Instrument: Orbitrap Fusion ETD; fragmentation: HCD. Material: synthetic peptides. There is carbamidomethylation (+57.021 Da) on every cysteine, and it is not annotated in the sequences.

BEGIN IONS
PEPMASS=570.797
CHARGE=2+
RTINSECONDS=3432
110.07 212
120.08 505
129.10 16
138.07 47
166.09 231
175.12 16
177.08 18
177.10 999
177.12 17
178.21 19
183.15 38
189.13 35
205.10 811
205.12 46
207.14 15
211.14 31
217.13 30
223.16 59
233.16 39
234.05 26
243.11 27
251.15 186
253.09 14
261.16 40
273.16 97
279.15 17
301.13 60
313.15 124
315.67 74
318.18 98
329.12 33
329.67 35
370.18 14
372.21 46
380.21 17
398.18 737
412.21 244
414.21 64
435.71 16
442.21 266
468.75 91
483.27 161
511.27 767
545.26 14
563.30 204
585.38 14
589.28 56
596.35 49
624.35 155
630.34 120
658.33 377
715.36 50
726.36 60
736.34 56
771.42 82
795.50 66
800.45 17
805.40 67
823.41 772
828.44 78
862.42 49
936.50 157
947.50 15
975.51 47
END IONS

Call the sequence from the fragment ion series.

Precursor m/z = 570.797, charge = 2+, neutral mass = 1139.579 Da.

From a start of water plus a proton (19.018), the y ions read from the C-terminal end:
y1 166.09: +147.07 = F
y2 313.15: +147.06 = F
y4 563.30: +250.15 = possibly H + L/I
y5 726.36: +163.06 = Y
y6 823.41: +97.05 = P
y7 936.50: +113.09 = L/I
Subtracting the last y ion from MH+: 204.09 = possibly F + G

Start at 1.007 (a proton) and follow the b series from the N-terminus:
b2 205.10: +204.09 = possibly F + G
b3 318.18: +113.08 = L/I
b? 715.36: +397.18 = a gap of unknown composition
b? 828.44: +113.08 = L/I
b? 975.51: +147.07 = F
Spacing between the final b ion and MH+ minus water: 147.07 = F

Given the precursor mass, the b ion at 715.36 and the y ion at 563.30 break bonds that are 137.07 apart: H

What the steps support is [204.09]LPYHLFF; they leave the rest open. Each L may be isoleucine.

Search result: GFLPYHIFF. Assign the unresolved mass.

The gap of 204.09 is GF, calculated 204.090.
Its calculated mass is 1139.580 Da, and the precursor gives 1139.579.

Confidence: high, 99%
Matched peaks: 110.07 -> immonium H | 120.08 -> immonium F | 166.09 -> y1 | 177.10 -> a2 | 183.15 -> internal-LP-28 | 205.10 -> b2 | 211.14 -> internal-LP | 223.16 -> internal-HI-28 | 233.16 -> internal-FL-28 | 251.15 -> internal-HI | 261.16 -> internal-FL | 301.13 -> internal-YH | 313.15 -> y2 | 318.18 -> b3 | 398.18 -> internal-PYH | 412.21 -> y6^2+ | 414.21 -> internal-YHI | 468.75 -> y7^2+ | 511.27 -> internal-LPYH | 563.30 -> y4 | 658.33 -> internal-PYHIF | 715.36 -> b6 | 726.36 -> y5 | 800.45 -> a7 | 823.41 -> y6 | 828.44 -> b7 | 936.50 -> y7 | 947.50 -> a8 | 975.51 -> b8